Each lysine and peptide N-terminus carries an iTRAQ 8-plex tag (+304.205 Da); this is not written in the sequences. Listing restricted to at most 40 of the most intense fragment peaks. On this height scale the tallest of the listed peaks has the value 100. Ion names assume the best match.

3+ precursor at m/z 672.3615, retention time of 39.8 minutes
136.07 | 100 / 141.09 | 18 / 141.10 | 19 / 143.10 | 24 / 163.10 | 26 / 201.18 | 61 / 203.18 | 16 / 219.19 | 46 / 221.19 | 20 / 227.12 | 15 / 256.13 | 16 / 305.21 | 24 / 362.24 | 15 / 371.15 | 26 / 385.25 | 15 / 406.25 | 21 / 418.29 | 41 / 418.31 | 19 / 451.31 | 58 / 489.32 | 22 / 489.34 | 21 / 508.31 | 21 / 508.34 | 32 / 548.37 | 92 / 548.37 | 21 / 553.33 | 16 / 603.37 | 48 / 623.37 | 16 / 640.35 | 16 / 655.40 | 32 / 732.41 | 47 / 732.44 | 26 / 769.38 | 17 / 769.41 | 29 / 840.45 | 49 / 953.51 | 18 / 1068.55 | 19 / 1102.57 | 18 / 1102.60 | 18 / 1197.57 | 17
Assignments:
451.31,y1
508.34,y2
655.40,y3
406.25,b1
553.33,b2
640.35,b3
769.41,b4
840.45,b5
953.51,b6
1068.55,b7
1197.57,b8
136.07,immonium Y
Call: TFSEALDEYFGK
Chance of being right: 90%
Chemical formula: C79[13C]14H139N19[15N]2O28
Theoretical neutral mass: 2014.0509 Da
Precursor mass error: +5.8 ppm
Bond coverage: 11 of 11
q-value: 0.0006
Taxon: Thermococcus eurythermalis
Measured neutral mass: 2014.063 Da
Residues whose order the peaks leave open: none

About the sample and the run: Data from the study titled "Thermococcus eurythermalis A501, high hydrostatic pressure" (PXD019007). Sample: Thermococcus eurythermalis. Quantitative proteomics of the hyperthermophilic, piezophilic archaeon Thermococcus eurythermalis A501 under extreme stresses, here high hydrostatic pressure. Cells grown at 40 MPa (at 85°C and 95°C) were compared with the optimal condition (85°C, pH 7, 2.3% NaCl, 10 MPa), using quadruplicate cultures and 8-plex iTRAQ labelling. Recorded for this sample: strain: A501; material: cells; medium: Thermococcales rich medium; genome: CP008887-CP008888. Enzyme used for proteolysis: trypsin. The experiment used TripleTOF 5600 as its mass spectrometer.